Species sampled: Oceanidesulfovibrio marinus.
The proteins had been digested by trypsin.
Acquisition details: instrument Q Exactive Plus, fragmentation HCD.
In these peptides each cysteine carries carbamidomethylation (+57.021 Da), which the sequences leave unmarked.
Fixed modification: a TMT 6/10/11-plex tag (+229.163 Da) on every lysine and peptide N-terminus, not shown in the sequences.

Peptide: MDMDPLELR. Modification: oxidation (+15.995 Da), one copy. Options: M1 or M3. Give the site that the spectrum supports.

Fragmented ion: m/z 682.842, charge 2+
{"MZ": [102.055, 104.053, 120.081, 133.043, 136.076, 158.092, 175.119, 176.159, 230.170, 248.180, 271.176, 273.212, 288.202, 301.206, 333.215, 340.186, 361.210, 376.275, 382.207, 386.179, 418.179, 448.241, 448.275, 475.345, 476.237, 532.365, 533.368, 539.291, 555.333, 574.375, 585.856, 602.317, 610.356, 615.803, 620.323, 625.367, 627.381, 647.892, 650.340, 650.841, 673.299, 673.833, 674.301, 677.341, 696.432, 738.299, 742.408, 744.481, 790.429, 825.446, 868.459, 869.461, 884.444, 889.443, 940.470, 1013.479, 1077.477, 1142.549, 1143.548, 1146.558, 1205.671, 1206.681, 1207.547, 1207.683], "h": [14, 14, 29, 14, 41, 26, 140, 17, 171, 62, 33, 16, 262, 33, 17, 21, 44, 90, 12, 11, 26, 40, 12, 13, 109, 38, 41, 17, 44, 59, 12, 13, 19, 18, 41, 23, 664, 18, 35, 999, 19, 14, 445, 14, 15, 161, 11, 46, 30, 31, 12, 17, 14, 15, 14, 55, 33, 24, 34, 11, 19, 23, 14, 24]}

It is M3, and not M1, that fits b1 at 361.210, b2 at 476.237 and y7 at 889.443. The peptide is MDM(+15.99)DPLELR; the site is M3.

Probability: 99%
Assigned peaks:
| m/z | ion |
|---|---|
| 102.055 | imm E |
| 104.053 | imm M |
| 158.092 | y1-NH3 |
| 175.119 | y1 |
| 230.170 | tag ion |
| 271.176 | y2-NH3 |
| 288.202 | y2 |
| 333.215 | a1 |
| 340.186 | internal-PLE |
| 361.210 | b1 |
| 448.241 | a2 |
| 476.237 | b2 |
| 610.356 | y5-NH3 |
| 627.381 | y5 |
| 650.841 | prec-CH4SO++ |
| 673.833 | prec-H2O++ |
| 674.301 | b4-CH4SO |
| 738.299 | b4 |
| 742.408 | y6 |
| 825.446 | y7-CH4SO |
| 889.443 | y7 |
| 940.470 | y8-CH4SO |
| 1013.479 | b7-CH4SO |
| 1077.477 | b7 |
Looks chimeric with: AFGDGLPTK, charge 2, m/z 682.40; its peaks: y1 376.275, b2 448.275, y3 574.375, b4 620.323, b5 677.341, y5 744.481, b6 790.429